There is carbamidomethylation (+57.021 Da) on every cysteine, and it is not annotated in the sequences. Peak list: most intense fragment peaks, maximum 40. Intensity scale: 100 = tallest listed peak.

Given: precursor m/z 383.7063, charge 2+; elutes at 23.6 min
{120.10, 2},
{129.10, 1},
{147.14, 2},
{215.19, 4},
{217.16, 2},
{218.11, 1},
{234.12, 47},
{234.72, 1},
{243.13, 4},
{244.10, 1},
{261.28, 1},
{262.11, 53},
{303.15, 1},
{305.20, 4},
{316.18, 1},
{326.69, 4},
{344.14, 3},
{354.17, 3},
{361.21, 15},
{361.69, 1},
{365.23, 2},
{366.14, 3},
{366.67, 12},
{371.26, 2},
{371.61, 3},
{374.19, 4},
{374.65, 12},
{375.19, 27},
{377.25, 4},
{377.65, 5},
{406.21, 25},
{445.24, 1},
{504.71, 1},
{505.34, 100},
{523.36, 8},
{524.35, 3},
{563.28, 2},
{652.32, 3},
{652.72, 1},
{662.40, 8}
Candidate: NFVTSAK (99%)
Mods: none
Backbone bonds with an ion: 5 of 6
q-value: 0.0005
From protein: Uric acid-xanthine permease (AB1Y20_021049, A0AB34JK83)
Protein positions: 331-337
Observed mass: 765.398 Da
Order not fixed by the main ion series: S5-A6
Fragment ions:
{120.10, 2} [unknown],
{129.10, 1} [unknown],
{147.14, 2} [y1],
{215.19, 4} [unknown],
{217.16, 2} [unknown],
{218.11, 1} [unknown],
{234.12, 47} [a2],
{234.72, 1} [unknown],
{243.13, 4} [unknown],
{244.10, 1} [unknown],
{261.28, 1} [unknown],
{262.11, 53} [b2],
{303.15, 1} [unknown],
{305.20, 4} [y3],
{316.18, 1} [unknown],
{326.69, 4} [y6^2],
{344.14, 3} [b3-17],
{354.17, 3} [unknown],
{361.21, 15} [b3],
{361.69, 1} [unknown],
{365.23, 2} [unknown],
{366.14, 3} [unknown],
{366.67, 12} [unknown],
{371.26, 2} [unknown],
{371.61, 3} [unknown],
{374.19, 4} [unknown],
{374.65, 12} [precursor-18^2],
{375.19, 27} [unknown],
{377.25, 4} [unknown],
{377.65, 5} [unknown],
{406.21, 25} [y4],
{445.24, 1} [unknown],
{504.71, 1} [unknown],
{505.34, 100} [y5],
{523.36, 8} [unknown],
{524.35, 3} [unknown],
{563.28, 2} [unknown],
{652.32, 3} [y6],
{652.72, 1} [unknown],
{662.40, 8} [unknown]

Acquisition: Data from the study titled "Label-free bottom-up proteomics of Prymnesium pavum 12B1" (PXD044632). Sampled organism(s): Prymnesium parvum. Sample details: strain: 12B1; material: lyophilized cell pellet; extract: tryptic peptides (urea/SDS lysate). Proteolysis was carried out with trypsin. Data were collected with CID fragmentation on Orbitrap Fusion. Expect fragment mass errors of up to 0.5 m/z.